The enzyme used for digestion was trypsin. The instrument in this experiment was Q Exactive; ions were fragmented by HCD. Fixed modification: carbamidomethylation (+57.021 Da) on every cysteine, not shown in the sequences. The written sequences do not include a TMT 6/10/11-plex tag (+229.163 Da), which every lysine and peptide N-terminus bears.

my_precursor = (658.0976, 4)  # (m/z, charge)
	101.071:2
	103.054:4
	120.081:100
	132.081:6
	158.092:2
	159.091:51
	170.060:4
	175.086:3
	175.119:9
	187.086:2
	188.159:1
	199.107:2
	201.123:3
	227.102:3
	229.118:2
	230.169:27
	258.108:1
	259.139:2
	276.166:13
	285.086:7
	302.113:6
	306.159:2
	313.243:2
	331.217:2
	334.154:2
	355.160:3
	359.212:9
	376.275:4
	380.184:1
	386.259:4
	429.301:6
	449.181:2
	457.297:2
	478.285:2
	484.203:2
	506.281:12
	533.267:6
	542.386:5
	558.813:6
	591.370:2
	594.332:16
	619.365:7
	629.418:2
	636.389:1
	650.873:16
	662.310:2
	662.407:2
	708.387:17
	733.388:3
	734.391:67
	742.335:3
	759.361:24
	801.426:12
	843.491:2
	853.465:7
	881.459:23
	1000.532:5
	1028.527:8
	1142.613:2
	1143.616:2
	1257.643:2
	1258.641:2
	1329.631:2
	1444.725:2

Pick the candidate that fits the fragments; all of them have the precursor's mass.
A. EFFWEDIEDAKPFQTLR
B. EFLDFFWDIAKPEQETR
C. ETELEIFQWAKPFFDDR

B. Matched b and y ions: 3 for A, 18 for B and 2 for C.

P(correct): 99%
Marked peaks:
ion	m/z
F immonium	120.081
b4	734.391
W immonium	159.091
intact tag	230.169
y6	759.361
b5	881.459
y10^2	708.387
y8^2	594.332
y9^2	650.873
y2	276.166
b2	506.281
y11^2	801.426
b1	359.212
y1	175.119
b6	1028.527
a5	853.465
b3	619.365
int(AK)	429.301
int(WD)	302.113
y7^2	558.813
y4	533.267
int(IAK)	542.386
a6	1000.532
int(LD-CO)	201.123
int(PEQ)	355.160
int(PE)	227.102
y6-NH3	742.335
a1	331.217
a2	478.285
int(LD)	229.118
y2-NH3	259.139
int(PEQE)	484.203
y1-NH3	158.092
y5	662.310
int(FWD)	449.181
int(FW-CO)	306.159
a3	591.370
int(PE-CO)	199.107
int(FW)	334.154
b8	1329.631
Q immonium	101.071
y6^2	380.184
int(EQ)	258.108